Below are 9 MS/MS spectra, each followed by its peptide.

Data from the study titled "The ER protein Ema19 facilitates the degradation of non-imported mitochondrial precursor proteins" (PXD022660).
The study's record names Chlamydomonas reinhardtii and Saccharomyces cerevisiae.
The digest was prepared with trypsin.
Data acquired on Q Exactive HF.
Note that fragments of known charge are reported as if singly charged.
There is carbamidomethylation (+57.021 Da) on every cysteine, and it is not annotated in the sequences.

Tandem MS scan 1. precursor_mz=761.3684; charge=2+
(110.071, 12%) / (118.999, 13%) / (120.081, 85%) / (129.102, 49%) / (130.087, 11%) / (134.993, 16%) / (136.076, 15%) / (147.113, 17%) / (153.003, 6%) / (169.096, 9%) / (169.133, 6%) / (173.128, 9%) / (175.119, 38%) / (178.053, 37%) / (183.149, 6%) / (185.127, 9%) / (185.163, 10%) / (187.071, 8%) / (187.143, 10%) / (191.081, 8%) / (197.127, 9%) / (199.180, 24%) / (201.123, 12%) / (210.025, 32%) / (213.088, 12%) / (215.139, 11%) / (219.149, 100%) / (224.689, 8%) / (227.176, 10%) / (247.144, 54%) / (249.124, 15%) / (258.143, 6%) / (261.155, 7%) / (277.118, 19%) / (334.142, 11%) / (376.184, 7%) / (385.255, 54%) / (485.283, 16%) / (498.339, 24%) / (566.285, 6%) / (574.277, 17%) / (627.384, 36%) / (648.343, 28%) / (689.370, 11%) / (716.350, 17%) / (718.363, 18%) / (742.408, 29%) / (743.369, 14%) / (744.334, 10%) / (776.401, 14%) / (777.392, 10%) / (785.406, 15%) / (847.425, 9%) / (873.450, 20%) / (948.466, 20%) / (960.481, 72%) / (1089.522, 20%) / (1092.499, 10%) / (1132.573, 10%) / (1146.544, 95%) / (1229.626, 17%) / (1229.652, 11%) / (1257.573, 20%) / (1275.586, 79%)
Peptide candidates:
- VFEGESMDELPLR: 0.99
Mods: none | Measured neutral mass: 1520.722 Da
Explained peaks: 120.081 [immonium F] | 175.119 [y1] | 187.071 [internal EG] | 219.149 [a2] | 247.144 [b2] | 249.124 [internal FE-CO] | 277.118 [internal FE] | 334.142 [internal FEG] | 376.184 [b3] | 385.255 [y3] | 498.339 [y4] | 627.384 [y5] | 742.408 [y6] | 873.450 [y7] | 960.481 [y8] | 1089.522 [y9] | 1146.544 [y10] | 1257.573 [y11-H2O] | 1275.586 [y11]

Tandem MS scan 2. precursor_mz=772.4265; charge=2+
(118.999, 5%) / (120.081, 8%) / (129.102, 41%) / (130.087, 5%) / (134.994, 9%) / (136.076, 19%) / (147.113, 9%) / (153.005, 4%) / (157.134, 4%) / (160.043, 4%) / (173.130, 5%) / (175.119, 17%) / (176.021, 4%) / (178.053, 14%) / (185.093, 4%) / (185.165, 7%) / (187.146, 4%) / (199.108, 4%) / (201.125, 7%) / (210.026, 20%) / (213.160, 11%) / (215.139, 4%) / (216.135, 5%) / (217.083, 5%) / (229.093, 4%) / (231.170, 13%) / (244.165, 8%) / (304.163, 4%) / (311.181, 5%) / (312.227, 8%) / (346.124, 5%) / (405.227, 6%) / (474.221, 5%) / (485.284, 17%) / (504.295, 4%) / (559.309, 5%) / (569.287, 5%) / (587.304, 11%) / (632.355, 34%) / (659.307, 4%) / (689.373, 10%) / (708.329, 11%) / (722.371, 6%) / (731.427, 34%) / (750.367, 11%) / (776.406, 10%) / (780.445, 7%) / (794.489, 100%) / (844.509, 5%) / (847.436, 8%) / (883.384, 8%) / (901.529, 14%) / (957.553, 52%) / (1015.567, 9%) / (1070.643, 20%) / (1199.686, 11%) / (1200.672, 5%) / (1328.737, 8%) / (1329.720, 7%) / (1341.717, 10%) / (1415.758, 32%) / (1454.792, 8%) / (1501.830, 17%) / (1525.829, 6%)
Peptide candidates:
- KDTELELAALRER: 0.99
Mods: none | Measured neutral mass: 1542.838 Da
Explained peaks: 175.119 [y1] | 216.135 [a2] | 304.163 [y2] | 346.124 [internal DTE] | 474.221 [b4] | 559.309 [a5] | 569.287 [b5-H2O] | 587.304 [b5] | 957.553 [y8] | 1070.643 [y9] | 1199.686 [y10] | 1415.758 [y12]

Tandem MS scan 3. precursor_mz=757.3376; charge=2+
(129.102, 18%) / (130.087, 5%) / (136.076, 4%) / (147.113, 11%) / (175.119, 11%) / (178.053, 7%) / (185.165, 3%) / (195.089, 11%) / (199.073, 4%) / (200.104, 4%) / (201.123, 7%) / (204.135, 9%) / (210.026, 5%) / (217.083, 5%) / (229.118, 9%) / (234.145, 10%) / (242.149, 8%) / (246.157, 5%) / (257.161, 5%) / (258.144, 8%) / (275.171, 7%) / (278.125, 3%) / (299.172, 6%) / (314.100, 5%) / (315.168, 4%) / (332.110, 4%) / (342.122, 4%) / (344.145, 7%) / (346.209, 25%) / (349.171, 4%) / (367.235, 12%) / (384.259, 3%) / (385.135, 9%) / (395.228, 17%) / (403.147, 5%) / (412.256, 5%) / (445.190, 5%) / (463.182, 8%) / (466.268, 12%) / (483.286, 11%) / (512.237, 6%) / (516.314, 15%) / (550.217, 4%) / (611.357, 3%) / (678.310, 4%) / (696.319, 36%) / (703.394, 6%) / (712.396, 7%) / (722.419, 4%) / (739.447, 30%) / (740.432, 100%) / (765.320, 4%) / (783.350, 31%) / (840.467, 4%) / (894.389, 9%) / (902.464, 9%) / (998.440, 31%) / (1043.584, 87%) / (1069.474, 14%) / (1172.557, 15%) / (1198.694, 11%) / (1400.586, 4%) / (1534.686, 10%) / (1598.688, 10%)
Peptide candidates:
- IDDTASQSPSYDSK: 0.99
Mods: none | Measured neutral mass: 1512.661 Da
Explained peaks: 129.102 [y1-H2O] | 130.087 [y1-NH3] | 136.076 [immonium Y] | 147.113 [y1] | 201.123 [a2] | 229.118 [b2] | 234.145 [y2] | 314.100 [internal DDT-H2O] | 332.110 [internal DDT] | 344.145 [b3] | 349.171 [y3] | 403.147 [internal DDTA] | 445.190 [b4] | 463.182 [internal PSYD] | 512.237 [y4] | 550.217 [internal PSYDS] | 678.310 [y6-H2O] | 696.319 [y6] | 783.350 [y7] | 894.389 [y8-NH3] | 998.440 [y9] | 1069.474 [y10] | 1400.586 [y13]

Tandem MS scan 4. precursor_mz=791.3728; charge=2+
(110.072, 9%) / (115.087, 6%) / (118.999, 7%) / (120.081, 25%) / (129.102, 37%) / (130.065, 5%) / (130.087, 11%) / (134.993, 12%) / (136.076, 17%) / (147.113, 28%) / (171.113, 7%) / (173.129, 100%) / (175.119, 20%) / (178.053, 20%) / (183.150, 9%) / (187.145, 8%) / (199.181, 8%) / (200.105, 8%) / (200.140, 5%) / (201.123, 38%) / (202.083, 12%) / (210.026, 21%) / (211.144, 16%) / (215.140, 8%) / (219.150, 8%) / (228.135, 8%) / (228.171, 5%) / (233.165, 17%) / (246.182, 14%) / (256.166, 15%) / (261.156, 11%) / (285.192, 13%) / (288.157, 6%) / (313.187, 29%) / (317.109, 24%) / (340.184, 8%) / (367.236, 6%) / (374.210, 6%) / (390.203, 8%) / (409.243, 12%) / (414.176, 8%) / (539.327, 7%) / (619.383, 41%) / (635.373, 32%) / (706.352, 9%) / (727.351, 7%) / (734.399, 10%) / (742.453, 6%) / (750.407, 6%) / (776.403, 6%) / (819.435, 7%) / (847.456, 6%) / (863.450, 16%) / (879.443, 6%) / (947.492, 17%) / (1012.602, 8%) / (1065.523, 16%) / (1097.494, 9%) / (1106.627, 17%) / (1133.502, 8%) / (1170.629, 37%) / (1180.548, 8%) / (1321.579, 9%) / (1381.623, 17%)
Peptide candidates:
- FLSTGDSFFYGNAR: 0.90
Mods: none | Measured neutral mass: 1580.731 Da
Explained peaks: 120.081 [immonium F] | 136.076 [immonium Y] | 175.119 [y1] | 233.165 [a2] | 261.156 [b2] | 727.351 [y6] | 1133.502 [y10] | 1321.579 [y12]

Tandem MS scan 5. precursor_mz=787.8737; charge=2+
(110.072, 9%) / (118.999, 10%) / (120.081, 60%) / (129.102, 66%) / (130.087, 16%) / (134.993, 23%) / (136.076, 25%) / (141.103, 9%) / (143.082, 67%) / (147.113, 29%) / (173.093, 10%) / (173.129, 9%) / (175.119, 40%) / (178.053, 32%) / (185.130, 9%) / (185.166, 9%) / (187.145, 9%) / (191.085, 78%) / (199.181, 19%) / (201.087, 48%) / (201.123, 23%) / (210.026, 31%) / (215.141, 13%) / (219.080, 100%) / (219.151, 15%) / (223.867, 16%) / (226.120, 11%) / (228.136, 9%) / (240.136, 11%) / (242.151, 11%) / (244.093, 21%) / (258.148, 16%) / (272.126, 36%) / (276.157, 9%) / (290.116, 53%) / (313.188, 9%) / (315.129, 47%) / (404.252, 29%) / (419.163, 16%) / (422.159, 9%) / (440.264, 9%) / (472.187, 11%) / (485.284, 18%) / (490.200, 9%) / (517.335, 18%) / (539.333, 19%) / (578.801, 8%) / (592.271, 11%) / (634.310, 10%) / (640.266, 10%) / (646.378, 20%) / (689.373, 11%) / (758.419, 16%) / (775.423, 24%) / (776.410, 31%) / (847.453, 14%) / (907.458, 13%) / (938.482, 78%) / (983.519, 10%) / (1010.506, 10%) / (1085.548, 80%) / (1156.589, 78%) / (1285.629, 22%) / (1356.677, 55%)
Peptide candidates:
- SMAEAFYEELKEK: 0.99
Mods: none | Measured neutral mass: 1573.733 Da
Explained peaks: 120.081 [immonium F] | 129.102 [y1-H2O] | 130.087 [y1-NH3] | 136.076 [immonium Y] | 147.113 [y1] | 173.093 [internal AE-CO] | 191.085 [a2] | 201.087 [internal AE] | 219.080 [b2] | 258.148 [y2-H2O] | 272.126 [internal AEA] | 276.157 [y2] | 290.116 [b3] | 404.252 [y3] | 419.163 [b4] | 422.159 [internal YEE] | 472.187 [b5-H2O] | 490.200 [b5] | 517.335 [y4] | 578.801 [y9(2+)] | 634.310 [y10-H2O(2+)] | 646.378 [y5] | 775.423 [y6] | 938.482 [y7] | 1085.548 [y8] | 1156.589 [y9] | 1285.629 [y10] | 1356.677 [y11]

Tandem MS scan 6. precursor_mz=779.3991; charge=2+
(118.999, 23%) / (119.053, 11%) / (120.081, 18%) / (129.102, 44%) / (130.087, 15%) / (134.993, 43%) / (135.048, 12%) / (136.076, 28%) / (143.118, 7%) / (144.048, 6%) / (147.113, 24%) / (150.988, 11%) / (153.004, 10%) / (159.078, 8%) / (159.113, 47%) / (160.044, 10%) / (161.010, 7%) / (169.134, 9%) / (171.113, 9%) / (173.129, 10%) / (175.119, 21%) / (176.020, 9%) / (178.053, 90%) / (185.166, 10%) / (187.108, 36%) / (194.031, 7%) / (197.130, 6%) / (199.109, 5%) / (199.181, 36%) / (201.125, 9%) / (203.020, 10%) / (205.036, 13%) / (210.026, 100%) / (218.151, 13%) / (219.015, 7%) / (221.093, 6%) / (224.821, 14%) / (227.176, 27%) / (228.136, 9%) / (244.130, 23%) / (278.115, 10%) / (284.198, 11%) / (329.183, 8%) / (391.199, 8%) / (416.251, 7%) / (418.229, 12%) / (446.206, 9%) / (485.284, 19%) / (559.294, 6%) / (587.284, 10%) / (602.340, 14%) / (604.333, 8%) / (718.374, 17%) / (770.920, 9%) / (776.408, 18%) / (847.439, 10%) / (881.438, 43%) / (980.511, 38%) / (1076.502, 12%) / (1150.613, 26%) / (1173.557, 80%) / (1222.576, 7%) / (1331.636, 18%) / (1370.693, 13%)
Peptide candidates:
- LLGTPTEEDWAVAR: 0.90
Mods: none | Measured neutral mass: 1556.784 Da
Explained peaks: 175.119 [y1] | 199.181 [a2] | 227.176 [b2] | 284.198 [b3] | 587.284 [y10(2+)] | 602.340 [y5] | 1076.502 [y9] | 1173.557 [y10] | 1331.636 [y12]

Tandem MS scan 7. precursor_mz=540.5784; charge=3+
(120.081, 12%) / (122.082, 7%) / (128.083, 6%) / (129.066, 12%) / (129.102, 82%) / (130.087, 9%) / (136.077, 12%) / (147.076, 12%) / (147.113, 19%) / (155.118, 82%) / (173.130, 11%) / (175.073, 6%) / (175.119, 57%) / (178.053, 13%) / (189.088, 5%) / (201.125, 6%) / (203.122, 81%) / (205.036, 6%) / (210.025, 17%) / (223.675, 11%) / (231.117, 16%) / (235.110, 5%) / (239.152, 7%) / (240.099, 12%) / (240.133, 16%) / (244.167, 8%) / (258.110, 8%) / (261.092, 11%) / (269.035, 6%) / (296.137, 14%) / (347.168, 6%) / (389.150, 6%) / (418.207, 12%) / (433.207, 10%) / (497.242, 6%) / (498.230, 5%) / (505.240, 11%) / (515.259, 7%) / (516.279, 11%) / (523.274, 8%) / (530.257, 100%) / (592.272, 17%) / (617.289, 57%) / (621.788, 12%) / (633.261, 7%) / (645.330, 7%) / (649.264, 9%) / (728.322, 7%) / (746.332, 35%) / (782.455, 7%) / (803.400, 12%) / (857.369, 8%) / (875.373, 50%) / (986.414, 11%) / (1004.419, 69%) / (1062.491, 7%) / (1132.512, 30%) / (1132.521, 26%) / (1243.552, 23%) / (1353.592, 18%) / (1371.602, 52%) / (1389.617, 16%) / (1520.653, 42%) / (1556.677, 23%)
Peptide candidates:
- VMEQKEEESPEER: 0.99
Mods: none | Measured neutral mass: 1618.713 Da
Explained peaks: 175.119 [y1] | 203.122 [a2] | 231.117 [b2] | 240.099 [internal EQ-H2O] | 258.110 [internal EQ] | 261.092 [internal ME] | 389.150 [internal MEQ] | 433.207 [y3] | 530.257 [y4] | 617.289 [y5] | 621.788 [y10-H2O(2+)] | 728.322 [b6-NH3] | 746.332 [y6] | 857.369 [b7-NH3] | 875.373 [y7] | 986.414 [b8-NH3] | 1004.419 [y8] | 1132.512 [y9] | 1243.552 [y10-NH3] | 1371.602 [y11-H2O] | 1389.617 [y11] | 1520.653 [y12]

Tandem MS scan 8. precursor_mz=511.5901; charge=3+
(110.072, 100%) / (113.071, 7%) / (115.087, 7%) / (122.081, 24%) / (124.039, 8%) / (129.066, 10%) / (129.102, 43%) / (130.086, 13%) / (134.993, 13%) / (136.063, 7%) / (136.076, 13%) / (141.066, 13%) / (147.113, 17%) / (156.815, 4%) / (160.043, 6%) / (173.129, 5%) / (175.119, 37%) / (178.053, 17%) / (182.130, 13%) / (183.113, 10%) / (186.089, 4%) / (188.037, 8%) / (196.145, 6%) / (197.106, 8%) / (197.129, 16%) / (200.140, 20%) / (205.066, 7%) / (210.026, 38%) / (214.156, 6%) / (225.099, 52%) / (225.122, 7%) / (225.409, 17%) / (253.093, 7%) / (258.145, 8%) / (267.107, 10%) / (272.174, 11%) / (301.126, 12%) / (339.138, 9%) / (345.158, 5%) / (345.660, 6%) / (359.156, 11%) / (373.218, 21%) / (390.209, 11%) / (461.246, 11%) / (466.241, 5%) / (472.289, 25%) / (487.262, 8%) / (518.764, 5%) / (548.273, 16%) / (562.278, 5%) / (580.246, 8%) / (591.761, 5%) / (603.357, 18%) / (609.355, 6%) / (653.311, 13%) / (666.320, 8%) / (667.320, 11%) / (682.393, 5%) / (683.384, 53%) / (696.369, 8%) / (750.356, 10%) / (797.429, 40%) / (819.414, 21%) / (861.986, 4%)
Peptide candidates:
- QVHDQQTSHVTPR: 0.99
Mods: none | Measured neutral mass: 1531.748 Da
Explained peaks: 110.072 [immonium H] | 175.119 [y1] | 200.140 [a2] | 272.174 [y2] | 373.218 [y3] | 390.209 [y7-H2O(2+)] | 472.289 [y4] | 518.764 [y9-NH3(2+)] | 609.355 [y5] | 653.311 [y11(2+)] | 696.369 [y6] | 797.429 [y7]

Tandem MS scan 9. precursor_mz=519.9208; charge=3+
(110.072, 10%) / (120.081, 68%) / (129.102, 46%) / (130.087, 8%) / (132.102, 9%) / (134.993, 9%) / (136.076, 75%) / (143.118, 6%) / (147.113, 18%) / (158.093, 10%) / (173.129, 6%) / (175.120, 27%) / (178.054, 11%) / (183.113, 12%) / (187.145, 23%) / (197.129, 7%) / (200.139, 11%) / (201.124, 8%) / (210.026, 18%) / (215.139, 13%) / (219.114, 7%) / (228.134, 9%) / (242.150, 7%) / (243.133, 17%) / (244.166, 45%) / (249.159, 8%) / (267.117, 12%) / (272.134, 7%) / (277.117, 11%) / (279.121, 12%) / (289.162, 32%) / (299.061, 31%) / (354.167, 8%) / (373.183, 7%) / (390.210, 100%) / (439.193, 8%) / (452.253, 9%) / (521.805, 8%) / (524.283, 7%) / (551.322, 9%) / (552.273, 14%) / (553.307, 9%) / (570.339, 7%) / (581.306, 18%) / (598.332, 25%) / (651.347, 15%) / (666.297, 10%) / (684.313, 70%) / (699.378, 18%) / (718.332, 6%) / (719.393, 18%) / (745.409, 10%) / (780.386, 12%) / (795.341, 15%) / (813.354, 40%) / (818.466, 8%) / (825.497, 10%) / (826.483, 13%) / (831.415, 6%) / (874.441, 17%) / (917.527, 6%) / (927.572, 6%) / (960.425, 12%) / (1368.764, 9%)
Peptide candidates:
- IKGNNAFEYMTGGR: 0.90
Mods: none | Measured neutral mass: 1556.741 Da
Explained peaks: 120.081 [immonium F] | 136.076 [immonium Y] | 158.093 [y1-NH3] | 175.120 [y1] | 219.114 [internal AF] | 272.134 [y3-NH3] | 277.117 [internal FE] | 289.162 [y3] | 373.183 [y4-NH3] | 390.210 [y4] | 570.339 [a6] | 581.306 [b6-NH3] | 598.332 [b6] | 666.297 [y6-H2O] | 684.313 [y6] | 795.341 [y7-H2O] | 813.354 [y7] | 874.441 [b8] | 960.425 [y8]